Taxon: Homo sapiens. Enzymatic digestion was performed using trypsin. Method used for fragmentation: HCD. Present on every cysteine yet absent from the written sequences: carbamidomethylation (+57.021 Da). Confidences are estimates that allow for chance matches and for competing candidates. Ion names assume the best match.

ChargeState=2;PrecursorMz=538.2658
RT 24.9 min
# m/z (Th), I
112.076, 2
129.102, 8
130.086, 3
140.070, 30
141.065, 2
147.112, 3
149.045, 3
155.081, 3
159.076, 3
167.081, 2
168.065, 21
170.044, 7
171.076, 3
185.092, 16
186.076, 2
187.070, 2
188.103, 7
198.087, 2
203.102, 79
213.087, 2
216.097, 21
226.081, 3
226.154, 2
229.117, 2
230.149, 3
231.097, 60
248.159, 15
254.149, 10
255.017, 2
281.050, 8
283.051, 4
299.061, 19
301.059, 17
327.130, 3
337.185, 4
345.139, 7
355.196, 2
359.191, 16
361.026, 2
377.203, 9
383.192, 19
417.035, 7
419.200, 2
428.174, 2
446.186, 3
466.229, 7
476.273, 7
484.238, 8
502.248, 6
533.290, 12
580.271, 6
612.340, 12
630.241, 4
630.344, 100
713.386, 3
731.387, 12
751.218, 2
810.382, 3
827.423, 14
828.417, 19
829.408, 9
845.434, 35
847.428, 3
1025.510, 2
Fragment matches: {"y1 +K": 147.112, "y2 +T": 248.159, "y3 +E": 377.203, "y4 +V": 476.273, "y5 +G": 533.290, "y6 +P": 630.344, "y7 +T": 731.387, "y8 +N": 845.434, "b2 +TE": 231.097, "b3 +N": 345.139, "b4 +T": 446.186, "y1-H2O": 129.102, "y1-NH3": 130.086, "y2-H2O": 230.149, "y3-H2O": 359.191, "y7-H2O": 713.386, "y8-H2O": 827.423, "b2-H2O": 213.087, "b3-H2O": 327.130, "b4-H2O": 428.174, "a2": 203.102, "PG internal": 155.081, "NT-CO internal": 188.103, "NT-H2O internal": 198.087, "NT internal": 216.097, "VE internal": 229.117, "PGV internal": 254.149, "TPGV internal": 355.196, "PGVE internal": 383.192, "PGVET internal": 484.238}
Peptide candidates:
  TENTPGVETK (prob. 99%)
Mods: none; Elemental formula: C44H74N12O19; Theoretical neutral mass: 1074.5193 Da; Precursor mass error: -2.1 ppm; Share of listed intensity explained: 66%; Protein match: Protein FAM135B (FAM135B, Q49AJ0); Residues: 867-876; Species: Homo sapiens; Order not fixed by the main ion series: T1-E2